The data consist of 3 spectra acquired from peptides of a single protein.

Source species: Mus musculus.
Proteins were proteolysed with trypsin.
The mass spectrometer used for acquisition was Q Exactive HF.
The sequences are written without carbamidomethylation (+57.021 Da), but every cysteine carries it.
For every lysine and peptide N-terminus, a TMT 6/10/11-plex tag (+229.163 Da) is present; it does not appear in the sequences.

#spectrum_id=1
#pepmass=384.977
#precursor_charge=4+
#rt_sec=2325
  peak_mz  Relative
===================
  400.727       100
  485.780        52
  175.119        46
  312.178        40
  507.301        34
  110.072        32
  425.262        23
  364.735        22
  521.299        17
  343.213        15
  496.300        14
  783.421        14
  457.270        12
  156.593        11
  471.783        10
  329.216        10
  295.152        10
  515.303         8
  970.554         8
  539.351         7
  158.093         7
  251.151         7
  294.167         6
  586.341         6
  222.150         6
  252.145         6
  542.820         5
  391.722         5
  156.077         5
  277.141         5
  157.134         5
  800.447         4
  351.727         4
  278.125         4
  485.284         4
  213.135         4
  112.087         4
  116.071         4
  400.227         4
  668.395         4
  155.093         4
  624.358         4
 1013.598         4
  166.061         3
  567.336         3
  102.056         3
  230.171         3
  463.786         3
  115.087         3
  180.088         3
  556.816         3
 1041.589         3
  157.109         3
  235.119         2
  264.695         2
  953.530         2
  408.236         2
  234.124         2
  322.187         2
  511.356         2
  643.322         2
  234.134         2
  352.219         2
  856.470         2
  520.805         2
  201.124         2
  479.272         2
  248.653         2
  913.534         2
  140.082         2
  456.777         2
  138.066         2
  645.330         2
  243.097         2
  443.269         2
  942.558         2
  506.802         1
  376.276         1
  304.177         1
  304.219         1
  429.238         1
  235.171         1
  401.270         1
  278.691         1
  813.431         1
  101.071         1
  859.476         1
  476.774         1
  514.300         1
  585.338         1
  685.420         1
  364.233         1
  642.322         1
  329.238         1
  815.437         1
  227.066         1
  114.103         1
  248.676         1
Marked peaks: {"102.056": "imm E", "110.072": "imm H", "112.087": "imm R-NH3", "156.593": "y(2)++", "157.109": "y(1)-H2O", "158.093": "y(1)-NH3", "175.119": "y(1)", "213.135": "y(3)++", "222.150": "b(2)++", "230.171": "cleaved tag", "248.653": "y(4)++", "251.151": "internal LH", "278.691": "b(3)++", "294.167": "y(2)-H2O", "295.152": "y(2)-NH3", "312.178": "y(2)", "322.187": "internal ALH", "343.213": "b(4)++", "391.722": "b(5)-H2O++", "400.727": "b(5)++", "408.236": "y(3)-NH3", "425.262": "y(3)", "457.270": "b(6)++", "476.774": "b(7)-H2O++", "479.272": "y(4)-NH3", "485.780": "b(7)++", "496.300": "y(4)", "521.299": "b(8)++", "539.351": "b(3)-NH3", "556.816": "b(9)++", "567.336": "y(5)", "624.358": "y(6)", "668.395": "b(4)-NH3", "685.420": "b(4)", "783.421": "b(5)-NH3", "800.447": "b(5)", "913.534": "b(6)", "942.558": "a(7)", "953.530": "b(7)-NH3", "970.554": "b(7)", "1013.598": "a(8)", "1041.589": "b(8)"}
Candidates, best first: {"GRLEDLGAALHR": 0.99}

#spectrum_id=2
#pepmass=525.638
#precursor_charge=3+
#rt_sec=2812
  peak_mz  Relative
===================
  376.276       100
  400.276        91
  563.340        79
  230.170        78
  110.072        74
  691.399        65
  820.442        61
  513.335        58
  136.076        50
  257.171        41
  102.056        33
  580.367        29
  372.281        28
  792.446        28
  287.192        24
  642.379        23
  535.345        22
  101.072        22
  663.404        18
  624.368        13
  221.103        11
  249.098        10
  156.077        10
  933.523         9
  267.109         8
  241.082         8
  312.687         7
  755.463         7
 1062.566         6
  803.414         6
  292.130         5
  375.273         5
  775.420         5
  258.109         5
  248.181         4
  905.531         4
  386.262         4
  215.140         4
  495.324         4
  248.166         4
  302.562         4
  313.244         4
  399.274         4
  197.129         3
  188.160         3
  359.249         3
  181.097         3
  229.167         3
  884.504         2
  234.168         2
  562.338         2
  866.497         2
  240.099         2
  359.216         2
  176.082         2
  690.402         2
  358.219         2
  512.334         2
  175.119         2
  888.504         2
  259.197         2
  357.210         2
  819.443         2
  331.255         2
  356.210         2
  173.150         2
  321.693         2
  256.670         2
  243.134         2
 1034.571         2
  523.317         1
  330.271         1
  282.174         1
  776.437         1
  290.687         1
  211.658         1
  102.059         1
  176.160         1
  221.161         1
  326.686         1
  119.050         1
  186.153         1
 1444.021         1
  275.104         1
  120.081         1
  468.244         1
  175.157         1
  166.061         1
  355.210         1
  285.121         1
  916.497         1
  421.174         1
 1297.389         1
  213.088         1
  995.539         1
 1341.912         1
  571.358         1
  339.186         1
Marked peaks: {"101.072": "imm Q", "102.056": "imm E", "110.072": "imm H", "136.076": "imm Y", "215.140": "internal EL-CO", "230.170": "cleaved tag", "240.099": "internal QE-H2O", "243.134": "internal EL", "249.098": "internal EH-H2O", "257.171": "y(2)++", "258.109": "internal QE", "259.197": "a(1)", "267.109": "internal EH", "287.192": "b(1)", "292.130": "internal YQ", "312.687": "y(3)-H2O++", "321.693": "y(3)++", "359.249": "y(1)-NH3", "372.281": "a(2)", "376.276": "y(1)", "400.276": "b(2)", "421.174": "internal YQE", "495.324": "y(2)-H2O", "513.335": "y(2)", "535.345": "a(3)", "563.340": "b(3)", "624.368": "y(3)-H2O", "642.379": "y(3)", "663.404": "a(4)", "691.399": "b(4)", "755.463": "y(4)", "792.446": "a(5)", "803.414": "b(5)-NH3", "820.442": "b(5)", "866.497": "y(5)-H2O", "884.504": "y(5)", "905.531": "a(6)", "916.497": "b(6)-NH3", "933.523": "b(6)", "995.539": "y(6)-NH3", "1034.571": "a(7)", "1062.566": "b(7)"}
Candidates, best first: {"GLYQELEHK": 0.99}

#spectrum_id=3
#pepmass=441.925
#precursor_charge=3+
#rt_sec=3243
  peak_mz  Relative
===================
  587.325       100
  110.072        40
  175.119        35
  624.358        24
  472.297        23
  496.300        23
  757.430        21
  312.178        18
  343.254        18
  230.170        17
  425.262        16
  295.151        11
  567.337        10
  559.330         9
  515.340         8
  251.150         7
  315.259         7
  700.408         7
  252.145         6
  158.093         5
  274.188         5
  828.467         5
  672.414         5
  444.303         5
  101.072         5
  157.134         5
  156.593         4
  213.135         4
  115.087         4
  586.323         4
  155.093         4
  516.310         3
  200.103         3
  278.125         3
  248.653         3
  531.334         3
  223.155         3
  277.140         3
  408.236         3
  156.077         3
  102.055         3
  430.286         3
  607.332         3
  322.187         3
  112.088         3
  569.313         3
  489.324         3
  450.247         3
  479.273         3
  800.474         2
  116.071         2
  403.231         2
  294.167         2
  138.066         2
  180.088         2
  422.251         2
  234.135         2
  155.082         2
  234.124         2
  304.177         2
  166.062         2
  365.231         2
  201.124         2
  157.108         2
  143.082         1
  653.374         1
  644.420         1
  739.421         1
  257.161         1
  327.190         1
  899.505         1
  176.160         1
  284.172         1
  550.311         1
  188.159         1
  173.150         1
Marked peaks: {"102.055": "imm E", "110.072": "imm H", "112.088": "imm R-NH3", "115.087": "internal AA-CO", "143.082": "internal AA", "156.593": "y(2)++", "157.108": "y(1)-H2O", "158.093": "y(1)-NH3", "175.119": "y(1)", "200.103": "internal GAA", "213.135": "y(3)++", "223.155": "internal LH-CO", "230.170": "cleaved tag", "248.653": "y(4)++", "251.150": "internal LH", "284.172": "y(5)++", "294.167": "y(2)-H2O", "295.151": "y(2)-NH3", "312.178": "y(2)", "315.259": "a(1)", "322.187": "internal ALH", "343.254": "b(1)", "408.236": "y(3)-NH3", "425.262": "y(3)", "444.303": "a(2)", "472.297": "b(2)", "479.273": "y(4)-NH3", "496.300": "y(4)", "550.311": "y(5)-NH3", "559.330": "a(3)", "567.337": "y(5)", "569.313": "b(3)-H2O", "587.325": "b(3)", "607.332": "y(6)-NH3", "624.358": "y(6)", "672.414": "a(4)", "700.408": "b(4)", "739.421": "b(5)-H2O", "757.430": "b(5)", "800.474": "a(6)", "828.467": "b(6)", "899.505": "b(7)"}
Candidates, best first: {"LEDLGAALHR": 0.99}

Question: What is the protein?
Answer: Inactive ADP-ribosyltransferase ARH2 (Adprhl1, Q8BGK2).

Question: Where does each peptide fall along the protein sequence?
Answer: GLYQELEHK (327-335), GRLEDLGAALHR (336-347), LEDLGAALHR (338-347).

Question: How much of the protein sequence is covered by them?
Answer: The coverage comes to 21 of 353 residues, or 6%.